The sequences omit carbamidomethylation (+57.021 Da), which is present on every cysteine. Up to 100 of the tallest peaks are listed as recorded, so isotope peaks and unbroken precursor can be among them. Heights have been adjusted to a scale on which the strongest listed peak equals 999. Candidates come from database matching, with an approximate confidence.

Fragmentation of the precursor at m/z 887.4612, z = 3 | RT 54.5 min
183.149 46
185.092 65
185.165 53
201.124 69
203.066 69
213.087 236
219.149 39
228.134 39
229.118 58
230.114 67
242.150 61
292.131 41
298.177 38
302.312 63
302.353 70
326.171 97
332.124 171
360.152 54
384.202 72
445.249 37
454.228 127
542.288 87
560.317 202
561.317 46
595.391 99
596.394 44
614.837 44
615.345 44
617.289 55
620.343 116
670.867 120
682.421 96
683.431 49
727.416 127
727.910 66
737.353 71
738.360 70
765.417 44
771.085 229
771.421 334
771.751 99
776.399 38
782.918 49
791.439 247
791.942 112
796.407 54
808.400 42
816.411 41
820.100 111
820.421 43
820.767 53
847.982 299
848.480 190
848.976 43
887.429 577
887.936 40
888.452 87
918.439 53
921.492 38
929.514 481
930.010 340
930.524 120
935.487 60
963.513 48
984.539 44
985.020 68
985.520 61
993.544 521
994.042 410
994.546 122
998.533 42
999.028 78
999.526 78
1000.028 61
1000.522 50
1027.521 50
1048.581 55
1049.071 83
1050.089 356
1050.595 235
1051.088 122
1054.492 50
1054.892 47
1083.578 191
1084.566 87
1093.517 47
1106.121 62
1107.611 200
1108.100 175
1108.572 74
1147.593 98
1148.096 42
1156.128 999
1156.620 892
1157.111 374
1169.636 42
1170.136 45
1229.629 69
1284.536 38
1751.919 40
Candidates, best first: {"DSFPDIQYLQLTRPPLTDALSNR": "99%"}
Mods: none; Formula: C118H186N32O38; Calculated monoisotopic mass: 2659.3606 Da; Error: +0.4 ppm
What each peak is:
mz,ion
185.09,internal-PD-CO
201.12,internal-LS
203.07,b2
213.09,internal-PD
229.12,internal-DI
242.15,internal-IQ
292.13,internal-QY
326.17,internal-PDI
332.12,b3-H2O
445.25,y8++
454.23,internal-PDIQ
542.29,y10++
560.32,y5
561.32,y5 isotope
617.29,internal-PDIQY
620.34,y11++
670.87,y12++
727.42,y13++
771.09,y20+++
771.42,y20+++ isotope
771.75,y20+++ 2nd isotope
776.40,y7
782.92,y14-NH3++
791.44,y14++
791.94,y14++ isotope
847.98,y15++
848.48,y15++ isotope
848.98,y15++ 2nd isotope
929.51,y16++
930.01,y16++ isotope
984.54,y17-H2O++
985.02,b17-NH3++
985.52,b17-NH3++ isotope
993.54,y17++
994.04,y17++ isotope
994.55,y17++ 2nd isotope
1050.09,y18++
1050.60,y18++ isotope
1051.09,y18++ 2nd isotope
1083.58,y10
1107.61,y19++
1147.59,y20-NH3++
1148.10,y20-NH3++ isotope
1156.13,y20++
1156.62,y20++ isotope
1157.11,y20++ 2nd isotope

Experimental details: Material from Giardia duodenalis assemblage B was analysed. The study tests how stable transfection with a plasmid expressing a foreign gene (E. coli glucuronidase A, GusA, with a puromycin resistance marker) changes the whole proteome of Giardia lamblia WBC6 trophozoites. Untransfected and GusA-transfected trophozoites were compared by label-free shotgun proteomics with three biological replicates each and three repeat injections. Sample conditions: strain: WBC6; material: trophozoites; genotype: wild type (untransfected); medium: modified TYI-S-33. The digest was prepared with trypsin. Data were collected with HCD fragmentation on Q Exactive HF.